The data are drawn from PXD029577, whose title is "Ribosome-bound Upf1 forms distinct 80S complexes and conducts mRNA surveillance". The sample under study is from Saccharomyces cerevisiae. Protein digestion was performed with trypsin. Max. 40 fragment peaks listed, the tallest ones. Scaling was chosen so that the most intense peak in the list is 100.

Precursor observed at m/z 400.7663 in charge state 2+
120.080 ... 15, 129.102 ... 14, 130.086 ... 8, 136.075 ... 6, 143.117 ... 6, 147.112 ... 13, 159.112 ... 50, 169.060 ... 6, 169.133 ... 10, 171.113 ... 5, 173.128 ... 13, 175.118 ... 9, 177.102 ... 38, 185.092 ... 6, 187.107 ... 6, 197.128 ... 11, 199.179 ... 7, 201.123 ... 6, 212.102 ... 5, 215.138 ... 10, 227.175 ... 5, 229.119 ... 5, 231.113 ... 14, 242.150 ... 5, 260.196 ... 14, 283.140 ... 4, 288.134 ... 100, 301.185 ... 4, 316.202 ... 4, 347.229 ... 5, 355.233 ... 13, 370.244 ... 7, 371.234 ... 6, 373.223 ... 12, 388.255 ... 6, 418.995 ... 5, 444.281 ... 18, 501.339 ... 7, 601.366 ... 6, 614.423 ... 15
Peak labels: [(147.112, "y1 +K"), (260.196, "y2 +L"), (388.255, "y3 +Q"), (501.339, "y4 +I"), (614.423, "y5 +L"), (187.107, "b2 +SV"), (129.102, "y1-H2O"), (130.086, "y1-NH3"), (370.244, "y3-H2O"), (159.112, "a2"), (355.233, "int LIQ")]
Interpretation: SVLIQLK
Assignment confidence: 99%
Calculated mass: 799.5167 Da | Mass error: +1.6 ppm | Share of listed intensity explained: 31% | Backbone bonds with an ion: 5 of 6 | Protein match: Activator of stress genes 1 (ASG1, P40467) | Protein positions: 636-642 | Species: Saccharomyces cerevisiae | Observed mass: 799.518 Da | Stretches of unproven order: S1-V2